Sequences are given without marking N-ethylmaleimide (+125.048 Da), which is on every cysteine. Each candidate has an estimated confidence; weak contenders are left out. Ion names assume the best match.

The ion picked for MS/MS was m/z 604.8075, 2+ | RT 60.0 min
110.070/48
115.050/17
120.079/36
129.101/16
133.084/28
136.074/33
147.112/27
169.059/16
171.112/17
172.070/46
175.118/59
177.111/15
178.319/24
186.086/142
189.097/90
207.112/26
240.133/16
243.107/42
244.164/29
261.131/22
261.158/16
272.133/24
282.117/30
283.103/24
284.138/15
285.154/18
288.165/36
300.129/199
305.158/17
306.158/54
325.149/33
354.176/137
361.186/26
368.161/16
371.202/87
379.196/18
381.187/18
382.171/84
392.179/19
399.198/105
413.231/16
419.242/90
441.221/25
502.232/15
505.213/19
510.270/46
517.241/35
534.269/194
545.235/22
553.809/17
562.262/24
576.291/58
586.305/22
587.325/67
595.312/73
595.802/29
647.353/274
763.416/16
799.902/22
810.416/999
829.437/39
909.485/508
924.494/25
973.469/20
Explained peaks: 175.118 -> y1 +R, 306.158 -> y2 +M, 419.242 -> y3 +I, 534.269 -> y4 +D, 647.353 -> y5 +I, 810.416 -> y6 +Y, 909.485 -> y7 +V, 576.291 -> y10 2+ +GGQ, 115.050 -> b2 +GG, 172.070 -> b3 +G, 300.129 -> b4 +Q, 399.198 -> b5 +V, 562.262 -> b6 +Y, 517.241 -> y4-NH3, 510.270 -> y8-H2O 2+, 282.117 -> b4-H2O, 283.103 -> b4-NH3, 381.187 -> b5-H2O, 382.171 -> b5-NH3, 545.235 -> b6-NH3, 272.133 -> a4, 371.202 -> a5, 595.802 -> precursor-H2O 2+, 186.086 -> internal GQ, 243.107 -> internal GGQ, 285.154 -> internal GQV, 392.179 -> internal YID, 136.074 -> imm(Y)
Best candidate: GGGQVYIDIMR
Estimated probability: 99%
Also possible: none in contention
PTMs: none; Explained intensity: 75%; Bond coverage: 10 of 10; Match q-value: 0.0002; Precursor neutral mass: 1207.600 Da

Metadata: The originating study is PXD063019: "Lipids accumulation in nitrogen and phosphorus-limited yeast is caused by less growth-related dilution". Species listed for the study: Yarrowia lipolytica and Rhodotorula toruloides. Recorded for this sample: strain: IFO0880; material: cells; method: label-free data-dependent acquisition, Orbitrap Fusion Lumos. Digestion of the proteins employed trypsin. MS2 fragmentation method: HCD.